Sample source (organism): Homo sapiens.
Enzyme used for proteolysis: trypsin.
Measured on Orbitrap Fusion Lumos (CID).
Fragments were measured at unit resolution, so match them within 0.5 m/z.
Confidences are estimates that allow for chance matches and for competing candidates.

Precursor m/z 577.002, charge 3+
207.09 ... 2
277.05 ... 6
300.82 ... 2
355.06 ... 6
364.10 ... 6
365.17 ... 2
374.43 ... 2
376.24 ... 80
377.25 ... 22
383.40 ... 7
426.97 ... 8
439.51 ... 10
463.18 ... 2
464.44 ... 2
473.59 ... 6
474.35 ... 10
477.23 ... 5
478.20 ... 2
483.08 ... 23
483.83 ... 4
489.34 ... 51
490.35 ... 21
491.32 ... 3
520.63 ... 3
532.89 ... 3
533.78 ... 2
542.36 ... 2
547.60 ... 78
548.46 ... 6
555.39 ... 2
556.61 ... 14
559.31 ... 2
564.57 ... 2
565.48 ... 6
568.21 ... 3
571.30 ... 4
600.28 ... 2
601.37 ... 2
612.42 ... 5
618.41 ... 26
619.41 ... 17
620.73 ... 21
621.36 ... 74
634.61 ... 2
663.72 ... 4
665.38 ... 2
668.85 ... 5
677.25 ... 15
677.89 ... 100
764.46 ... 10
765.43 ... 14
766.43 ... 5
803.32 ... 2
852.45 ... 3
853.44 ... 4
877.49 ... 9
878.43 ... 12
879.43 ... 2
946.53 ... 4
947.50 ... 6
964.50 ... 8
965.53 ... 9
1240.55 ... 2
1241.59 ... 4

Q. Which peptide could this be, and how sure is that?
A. {"[+229.1629]-FNSSVLSFEIK[+229.1629]": 0.99}

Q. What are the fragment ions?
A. 376.24 [y1]; 383.40 [y4++]; 426.97 [y5++]; 439.51 [b6++]; 483.08 [b7++ or y6++]; 489.34 [y2]; 490.35 [y2 iso1]; 532.89 [y7++]; 547.60 [b8-H2O++]; 556.61 [b8++]; 600.28 [y3-H2O]; 618.41 [y3]; 620.73 [b9++]; 665.38 [b4]; 677.25 [b10++ or y10++]; 764.46 [b5]; 765.43 [y4]; 766.43 [y4 iso1]; 852.45 [y5]; 877.49 [b6]; 946.53 [b7-H2O]; 964.50 [b7]; 965.53 [y6]; 1240.55 [b9]

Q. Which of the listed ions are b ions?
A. b4, b5, b6, b7, b8 and b9.

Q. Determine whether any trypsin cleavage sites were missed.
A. Missed sites: 0.